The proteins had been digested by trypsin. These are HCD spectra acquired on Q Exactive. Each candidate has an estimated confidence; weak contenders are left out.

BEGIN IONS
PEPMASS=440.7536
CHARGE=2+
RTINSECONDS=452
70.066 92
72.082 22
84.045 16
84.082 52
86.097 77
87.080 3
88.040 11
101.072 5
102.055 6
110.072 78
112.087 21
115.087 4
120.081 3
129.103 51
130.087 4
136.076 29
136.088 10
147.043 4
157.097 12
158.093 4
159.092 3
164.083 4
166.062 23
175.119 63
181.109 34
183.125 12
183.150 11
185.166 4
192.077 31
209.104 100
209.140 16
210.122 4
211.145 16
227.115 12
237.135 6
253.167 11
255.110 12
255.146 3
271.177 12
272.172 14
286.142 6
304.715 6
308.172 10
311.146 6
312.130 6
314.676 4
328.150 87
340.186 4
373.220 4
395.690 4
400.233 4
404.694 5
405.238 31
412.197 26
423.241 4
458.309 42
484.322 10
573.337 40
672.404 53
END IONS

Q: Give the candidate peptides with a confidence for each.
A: AHVDAVIR 99%

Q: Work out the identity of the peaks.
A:
imm V 72.082
imm L/I 86.097
imm D 88.040
imm H 110.072
imm R-NH3 112.087
y1-NH3 158.093
y1 175.119
a2 181.109
b2 209.104
int. HV-CO 209.140
int. HV 237.135
y2-NH3 271.177
int. VDA 286.142
b3 308.172
y7++ 405.238
y4 458.309
y5 573.337
y6 672.404

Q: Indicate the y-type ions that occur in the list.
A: y1, y4, y5, y6 and y7.